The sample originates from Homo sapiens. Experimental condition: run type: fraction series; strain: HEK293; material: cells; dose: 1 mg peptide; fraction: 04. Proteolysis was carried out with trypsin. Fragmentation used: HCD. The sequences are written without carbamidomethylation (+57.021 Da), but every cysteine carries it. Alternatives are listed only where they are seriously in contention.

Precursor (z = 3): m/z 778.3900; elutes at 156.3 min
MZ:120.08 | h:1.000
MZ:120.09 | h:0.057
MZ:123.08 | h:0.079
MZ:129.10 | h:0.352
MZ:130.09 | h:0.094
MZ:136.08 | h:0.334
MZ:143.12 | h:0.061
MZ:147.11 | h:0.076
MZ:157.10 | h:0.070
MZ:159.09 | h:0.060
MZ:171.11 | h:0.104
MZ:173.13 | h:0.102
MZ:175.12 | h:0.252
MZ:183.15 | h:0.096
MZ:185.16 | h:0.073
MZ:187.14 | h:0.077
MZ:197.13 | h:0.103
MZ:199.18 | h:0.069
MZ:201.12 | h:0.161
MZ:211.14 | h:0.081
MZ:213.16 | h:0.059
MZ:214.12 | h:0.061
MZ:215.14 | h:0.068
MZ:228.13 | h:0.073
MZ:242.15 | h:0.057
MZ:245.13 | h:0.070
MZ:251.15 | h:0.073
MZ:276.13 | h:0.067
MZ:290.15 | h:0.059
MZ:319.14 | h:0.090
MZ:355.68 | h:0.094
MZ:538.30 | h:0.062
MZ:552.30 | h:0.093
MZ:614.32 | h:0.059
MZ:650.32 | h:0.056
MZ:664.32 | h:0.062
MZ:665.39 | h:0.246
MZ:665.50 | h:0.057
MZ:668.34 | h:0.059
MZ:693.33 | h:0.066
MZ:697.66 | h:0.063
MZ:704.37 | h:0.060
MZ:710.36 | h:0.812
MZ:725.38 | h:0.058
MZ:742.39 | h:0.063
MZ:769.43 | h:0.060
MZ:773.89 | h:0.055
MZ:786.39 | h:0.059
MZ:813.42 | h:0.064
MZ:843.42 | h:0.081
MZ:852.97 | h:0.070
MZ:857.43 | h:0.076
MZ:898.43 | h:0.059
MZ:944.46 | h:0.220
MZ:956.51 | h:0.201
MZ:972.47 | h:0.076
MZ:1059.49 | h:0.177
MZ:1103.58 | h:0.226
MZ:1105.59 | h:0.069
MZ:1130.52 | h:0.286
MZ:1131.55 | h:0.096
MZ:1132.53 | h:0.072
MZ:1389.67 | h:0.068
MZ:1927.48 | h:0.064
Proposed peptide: LTLSHIYQFVADSFPFYQR with an M+1 precursor (confidence 0.90)
Modified residues: none | Calculated monoisotopic mass: 2331.1688 Da | Source protein: Forkhead box protein I3 (FOXI3, A8MTJ6) | Residues: 166-184 | Precursor neutral mass: 2332.148 Da (M+1 peak) | Stretches of unproven order: L1-T2, L3-H5, Y7-Q8, P15-Q18
Peak identities:
120.08,immonium F
136.08,immonium Y
143.12,int. VA-28
171.11,int. VA
173.13,int. LS-28
175.12,y(1)
187.14,a(2)
197.13,b(2)-18
201.12,int. LS
215.14,b(2)
245.13,int. FP
251.15,int. HI
276.13,int. QF
355.68,y(5)^2+
552.30,b(5)
665.39,b(6)
693.33,y(5)-17
710.36,y(5)
857.43,y(6)
944.46,y(7)
956.51,b(8)
1059.49,y(8)
1103.58,b(9)
1130.52,y(9)